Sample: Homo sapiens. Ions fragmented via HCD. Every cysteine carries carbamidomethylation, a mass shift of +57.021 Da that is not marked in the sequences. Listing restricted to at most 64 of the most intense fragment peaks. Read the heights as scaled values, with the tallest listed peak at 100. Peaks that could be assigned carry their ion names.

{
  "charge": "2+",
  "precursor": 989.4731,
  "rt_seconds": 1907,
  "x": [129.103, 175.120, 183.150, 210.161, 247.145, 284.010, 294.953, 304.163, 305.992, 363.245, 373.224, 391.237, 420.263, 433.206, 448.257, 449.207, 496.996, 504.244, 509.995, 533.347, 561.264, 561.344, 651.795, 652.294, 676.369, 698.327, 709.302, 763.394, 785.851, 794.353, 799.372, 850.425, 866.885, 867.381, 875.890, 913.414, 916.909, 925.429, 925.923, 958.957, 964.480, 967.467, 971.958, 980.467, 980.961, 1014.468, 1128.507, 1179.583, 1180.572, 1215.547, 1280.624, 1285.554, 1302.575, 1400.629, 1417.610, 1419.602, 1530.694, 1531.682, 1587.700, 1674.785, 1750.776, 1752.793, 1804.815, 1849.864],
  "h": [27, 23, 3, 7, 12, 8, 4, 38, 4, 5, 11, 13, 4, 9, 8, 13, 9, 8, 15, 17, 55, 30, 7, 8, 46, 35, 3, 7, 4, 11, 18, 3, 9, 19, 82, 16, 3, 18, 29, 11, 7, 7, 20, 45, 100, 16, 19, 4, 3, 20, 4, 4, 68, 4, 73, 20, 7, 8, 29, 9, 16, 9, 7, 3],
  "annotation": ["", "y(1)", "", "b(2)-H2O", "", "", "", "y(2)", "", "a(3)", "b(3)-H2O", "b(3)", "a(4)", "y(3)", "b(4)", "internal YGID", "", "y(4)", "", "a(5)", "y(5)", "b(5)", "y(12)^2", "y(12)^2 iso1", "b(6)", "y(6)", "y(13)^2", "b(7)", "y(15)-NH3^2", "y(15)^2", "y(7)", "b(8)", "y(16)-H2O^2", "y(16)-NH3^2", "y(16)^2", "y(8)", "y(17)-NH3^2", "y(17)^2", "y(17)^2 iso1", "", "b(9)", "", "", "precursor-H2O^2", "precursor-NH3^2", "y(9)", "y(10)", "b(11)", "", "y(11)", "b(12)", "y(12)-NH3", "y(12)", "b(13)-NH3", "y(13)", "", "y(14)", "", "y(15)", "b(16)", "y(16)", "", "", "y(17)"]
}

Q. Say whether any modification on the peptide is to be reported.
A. No modification to report.

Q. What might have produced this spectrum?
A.
* KVYGIDSSNTNTHGAEER [99%]

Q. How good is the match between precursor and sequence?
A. A theoretical m/z of 989.4667 puts the error at +6.5 ppm.

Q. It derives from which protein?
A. Probable methyltransferase-like protein 25 (METTL25, Q8N6Q8), residues 199 to 216.

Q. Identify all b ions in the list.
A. b3, b4, b5, b6, b7, b8, b9, b11, b12 and b16.